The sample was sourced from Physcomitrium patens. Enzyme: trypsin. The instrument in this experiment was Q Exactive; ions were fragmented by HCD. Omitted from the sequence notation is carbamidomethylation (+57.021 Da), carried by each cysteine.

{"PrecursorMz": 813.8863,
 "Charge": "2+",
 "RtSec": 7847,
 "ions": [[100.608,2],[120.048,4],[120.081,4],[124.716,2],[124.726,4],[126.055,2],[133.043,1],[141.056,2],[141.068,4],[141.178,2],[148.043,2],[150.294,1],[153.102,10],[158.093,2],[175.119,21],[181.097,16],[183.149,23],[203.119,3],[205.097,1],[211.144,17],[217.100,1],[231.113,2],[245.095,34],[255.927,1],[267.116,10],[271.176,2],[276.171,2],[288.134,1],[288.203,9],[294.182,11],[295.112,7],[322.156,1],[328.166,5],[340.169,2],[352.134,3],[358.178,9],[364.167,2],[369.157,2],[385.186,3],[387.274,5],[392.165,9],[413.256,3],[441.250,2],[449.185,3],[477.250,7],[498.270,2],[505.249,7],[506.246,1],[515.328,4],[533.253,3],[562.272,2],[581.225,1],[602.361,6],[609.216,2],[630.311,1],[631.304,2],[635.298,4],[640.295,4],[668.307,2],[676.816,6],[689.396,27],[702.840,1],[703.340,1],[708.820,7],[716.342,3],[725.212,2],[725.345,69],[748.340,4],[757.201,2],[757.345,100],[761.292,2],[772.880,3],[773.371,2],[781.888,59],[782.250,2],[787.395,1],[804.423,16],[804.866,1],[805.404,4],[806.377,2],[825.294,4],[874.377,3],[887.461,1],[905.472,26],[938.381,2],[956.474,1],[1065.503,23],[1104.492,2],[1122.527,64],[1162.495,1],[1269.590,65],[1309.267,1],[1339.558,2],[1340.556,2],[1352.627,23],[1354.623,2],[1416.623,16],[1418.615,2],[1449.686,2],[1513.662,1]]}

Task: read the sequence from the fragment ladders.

The uncharged mass of the precursor at m/z 813.8863 (2+) is 1625.758 Da.

For the y series, read from the C-terminus and start from water plus a proton (19.018):
y1 175.119: +156.101 = R
y2 288.203: +113.084 = L/I
y3 387.274: +99.071 = V
y4 515.328: +128.054 = Q
y5 602.361: +87.033 = S
y6 689.396: +87.035 = S
y7 804.423: +115.027 = D
y8 905.472: +101.049 = T
y9 1065.503: +160.031 = C(+57.02)
y10 1122.527: +57.024 = G
y11 1269.590: +147.063 = F
y12 1416.623: +147.033 = M(+15.99)
y13 1513.662: +97.039 = P
From the last y ion up to MH+: 113.10 = L/I

Take a proton (1.007) as the start and read the b series from the N-terminus:
b2 211.144: +210.137 = a mass that would fit L/I + P
b3 358.178: +147.034 = M(+15.99)
b4 505.249: +147.071 = F
b5 562.272: +57.023 = G
b? 938.381: +376.109 = a gap, not read here
b? 1339.558: +401.177 = a gap, not read here
Delta mass, final b ion to full peptide (MH+ minus water): 269.20 = a mass that would fit L/I + R

The peptide in the match is LPM[Oxidation]FGCTDSSQVLR, at 1625.754 Da by calculation. Caveat: nothing in these steps tells L from I.

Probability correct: 99%
Identified fragments: 120.081 is Imm-F; 133.043 is Imm-C(cam); 158.093 is y1-NH3; 175.119 is y1; 183.149 is a2; 205.097 is internal-FG; 211.144 is b2; 217.100 is internal-PM[Oxidation]-CO; 245.095 is internal-PM[Oxidation]; 267.116 is internal-M[Oxidation]F-CO; 271.176 is y2-NH3; 288.203 is y2; 294.182 is b3-CH4SO; 295.112 is internal-M[Oxidation]F; 340.169 is b3-H2O; 352.134 is internal-M[Oxidation]FG; 358.178 is b3; 387.274 is y3; 392.165 is internal-PM[Oxidation]F; 441.250 is b4-CH4SO; 449.185 is internal-PM[Oxidation]FG; 477.250 is a4; 498.270 is b5-CH4SO; 505.249 is b4; 515.328 is y4; 533.253 is y9 2+; 562.272 is b5; 602.361 is y5; 609.216 is internal-PM[Oxidation]FGC; 635.298 is y11 2+; 676.816 is y12-CH4SO 2+; 689.396 is y6; 708.820 is y12 2+; 725.345 is y13-CH4SO 2+; 748.340 is y13-H2O 2+; 757.345 is y13 2+; 781.888 is p-CH4SO 2+; 787.395 is y7-NH3; 804.423 is y7; 874.377 is b8-CH4SO; 887.461 is y8-H2O; 905.472 is y8; 938.381 is b8; 1065.503 is y9; 1122.527 is y10; 1269.590 is y11; 1339.558 is b12; 1340.556 is b12 isotope; 1352.627 is y12-CH4SO; 1416.623 is y12; 1449.686 is y13-CH4SO; 1513.662 is y13